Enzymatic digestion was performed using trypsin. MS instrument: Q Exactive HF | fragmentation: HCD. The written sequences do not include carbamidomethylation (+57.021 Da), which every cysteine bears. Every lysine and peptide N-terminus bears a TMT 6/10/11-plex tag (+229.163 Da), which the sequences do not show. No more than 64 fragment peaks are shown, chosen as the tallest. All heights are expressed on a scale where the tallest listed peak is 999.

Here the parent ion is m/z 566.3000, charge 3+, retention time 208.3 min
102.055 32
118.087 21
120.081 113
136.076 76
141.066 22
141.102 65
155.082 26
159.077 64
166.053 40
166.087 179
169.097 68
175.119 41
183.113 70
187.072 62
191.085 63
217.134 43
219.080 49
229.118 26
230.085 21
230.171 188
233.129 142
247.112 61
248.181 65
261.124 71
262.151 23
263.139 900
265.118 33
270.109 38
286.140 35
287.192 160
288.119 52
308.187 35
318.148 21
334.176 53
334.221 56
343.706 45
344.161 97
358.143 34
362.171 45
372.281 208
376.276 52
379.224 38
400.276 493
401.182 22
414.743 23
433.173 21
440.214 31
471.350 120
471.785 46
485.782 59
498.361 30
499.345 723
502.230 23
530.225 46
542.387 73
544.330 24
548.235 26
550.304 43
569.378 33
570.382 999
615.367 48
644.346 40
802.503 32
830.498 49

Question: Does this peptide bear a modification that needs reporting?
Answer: Yes, it has oxidation on M11.

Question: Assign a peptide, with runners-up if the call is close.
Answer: GLVAPYTGEVM(ox)APF [0.99]

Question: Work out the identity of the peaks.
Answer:
- y1, 166.087
- y2, 263.139
- y3, 334.176
- b1, 287.192
- b2, 400.276
- b3, 499.345
- b4, 570.382
- b6, 830.498
- a2, 372.281
- a3, 471.350
- a4, 542.387
- a6, 802.503
- int TG-H2O, 141.066
- int AP-CO, 141.102
- int TG, 159.077
- int AP, 169.097
- int GE, 187.072
- int M(ox)A-CO, 191.085
- int M(ox)A, 219.080
- int EV, 229.118
- int PY-CO, 233.129
- int VM(ox), 247.112
- int PY, 261.124
- int YT, 265.118
- int TGE-H2O, 270.109
- int GEV, 286.140
- int TGE, 288.119
- int VM(ox)A, 318.148
- int PYT-H2O, 344.161
- int PYT, 362.171
- int GEVM(ox), 433.173
- int PYTGE, 548.235
- imm E, 102.055
- imm F, 120.081
- imm Y, 136.076
- cleaved tag, 230.171

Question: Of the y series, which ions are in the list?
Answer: y1, y2 and y3.

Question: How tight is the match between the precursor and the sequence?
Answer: m/z (calc) = 566.2988; error = +2.2 ppm.

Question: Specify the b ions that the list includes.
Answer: b1, b2, b3, b4 and b6.